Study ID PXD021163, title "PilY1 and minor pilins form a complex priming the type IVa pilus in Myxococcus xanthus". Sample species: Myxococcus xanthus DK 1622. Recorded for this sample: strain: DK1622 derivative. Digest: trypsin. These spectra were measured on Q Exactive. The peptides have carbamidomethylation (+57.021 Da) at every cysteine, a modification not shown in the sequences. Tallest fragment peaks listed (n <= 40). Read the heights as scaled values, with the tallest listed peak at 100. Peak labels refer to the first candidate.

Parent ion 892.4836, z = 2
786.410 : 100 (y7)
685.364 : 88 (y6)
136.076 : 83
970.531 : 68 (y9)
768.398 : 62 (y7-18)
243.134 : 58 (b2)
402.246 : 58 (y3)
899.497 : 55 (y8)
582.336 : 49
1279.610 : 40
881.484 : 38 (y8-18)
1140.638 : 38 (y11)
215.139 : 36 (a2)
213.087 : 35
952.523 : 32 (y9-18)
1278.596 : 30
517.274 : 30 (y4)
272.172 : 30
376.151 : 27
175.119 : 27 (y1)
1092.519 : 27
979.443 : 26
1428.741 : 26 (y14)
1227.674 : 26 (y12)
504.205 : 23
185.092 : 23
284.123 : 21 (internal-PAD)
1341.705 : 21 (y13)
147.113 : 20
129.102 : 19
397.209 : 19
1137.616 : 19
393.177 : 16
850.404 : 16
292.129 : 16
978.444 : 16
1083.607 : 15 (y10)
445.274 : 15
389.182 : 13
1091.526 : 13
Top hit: ELLSNSGLAITPADNLR [confident]
Mods: none; Calculated monoisotopic mass: 1782.9476 Da; Intensity explained: 58%; Bonds covered: 13 of 16; Source protein: Succinate--CoA ligase [ADP-forming] subunit beta (sucC, Q1D6I9); Taxon: Myxococcus xanthus; Measured neutral mass: 1782.953 Da
Another precursor seems to contribute: DPYQWLEDSSDAQVK (2+, m/z 890.91): y1 147.113; b2 213.087; b3 376.151; y4 445.274; b4 504.205; y9 978.444; y10 1091.526